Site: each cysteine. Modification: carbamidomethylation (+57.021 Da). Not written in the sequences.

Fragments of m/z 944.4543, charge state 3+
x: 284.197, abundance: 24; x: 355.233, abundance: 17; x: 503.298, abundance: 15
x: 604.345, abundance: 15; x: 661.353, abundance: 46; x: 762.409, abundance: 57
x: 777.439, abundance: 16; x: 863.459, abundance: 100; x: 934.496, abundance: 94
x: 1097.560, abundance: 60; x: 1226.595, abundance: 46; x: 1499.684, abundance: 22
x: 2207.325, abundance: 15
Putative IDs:
#1 AVIAEHRPDDEVSGEEYATTGTGSALR [90%]
Neutral mass: 2830.341 Da; Order taken from the database: A1-I3, E5-R7, P8-V12, S13-E15, G23-R27
Fragment assignments:
503.298  y5
604.345  y6
661.353  y7
762.409  y8
863.459  y9
934.496  y10
1097.560  y11
1226.595  y12
1499.684  y15
284.197  b3
355.233  b4
777.439  b7

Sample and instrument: The material is from Microbacterium sp. Recorded for this sample: strain: HG3. The sample was digested using trypsin. Mass spectrometer: Q Exactive HF.